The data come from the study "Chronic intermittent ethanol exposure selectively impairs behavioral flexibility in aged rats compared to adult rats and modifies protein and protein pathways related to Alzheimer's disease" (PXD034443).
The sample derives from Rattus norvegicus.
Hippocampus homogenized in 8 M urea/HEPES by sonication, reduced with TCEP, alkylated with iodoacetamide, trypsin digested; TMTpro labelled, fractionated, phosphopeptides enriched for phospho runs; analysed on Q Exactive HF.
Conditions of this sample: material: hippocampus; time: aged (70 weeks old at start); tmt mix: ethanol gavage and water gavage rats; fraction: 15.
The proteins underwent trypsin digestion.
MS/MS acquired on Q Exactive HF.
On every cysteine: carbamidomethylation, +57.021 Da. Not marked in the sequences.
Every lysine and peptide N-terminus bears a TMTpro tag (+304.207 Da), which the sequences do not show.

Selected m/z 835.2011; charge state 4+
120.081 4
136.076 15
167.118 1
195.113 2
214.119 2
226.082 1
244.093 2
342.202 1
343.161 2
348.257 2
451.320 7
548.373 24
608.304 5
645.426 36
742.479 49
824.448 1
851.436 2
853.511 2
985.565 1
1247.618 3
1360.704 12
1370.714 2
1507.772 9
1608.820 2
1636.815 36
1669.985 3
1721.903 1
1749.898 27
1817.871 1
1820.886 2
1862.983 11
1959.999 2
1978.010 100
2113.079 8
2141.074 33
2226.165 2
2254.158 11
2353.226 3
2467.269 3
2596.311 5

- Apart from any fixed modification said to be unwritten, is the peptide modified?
  No.

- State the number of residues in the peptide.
  Its length is 24 residues.

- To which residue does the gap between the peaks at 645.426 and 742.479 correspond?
  Gap: 97.053 | Match: proline (P) | Residue mass: 97.053

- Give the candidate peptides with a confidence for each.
  GMDSRPPMAIFELLDYIVNEPPPK
Estimated confidence: 99%

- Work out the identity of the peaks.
  1978.010 (b15); 742.479 (y4); 1636.815 (b12); 645.426 (y3); 2141.074 (b16); 1749.898 (b13); 548.373 (y2); 136.076 (imm. Y); 1360.704 (b10); 2254.158 (b17); 1862.983 (b14); 1507.772 (b11); 2113.079 (a16); 451.320 (y1); 2596.311 (b20); 608.304 (b3); 120.081 (imm. F); 1247.618 (b9); 2353.226 (b18); 2467.269 (b19); 244.093 (int(NE)); 2226.165 (a17); 1608.820 (a12); 853.511 (y5-H2O); 851.436 (b5); 195.113 (int(PP)); 1959.999 (b15-H2O); 214.119 (int(VN)); 343.161 (int(VNE)); 1721.903 (a13); 226.082 (int(NE-H2O)); 342.202 (int(LLD)); 167.118 (int(PP-CO)); 985.565 (y6)

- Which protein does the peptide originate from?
  Dual specificity mitogen-activated protein kinase kinase 1 (Map2k1, Q01986), residues 301 to 324.

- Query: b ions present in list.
  b3, b5, b9, b10, b11, b12, b13, b14, b15, b16, b17, b18, b19 and b20.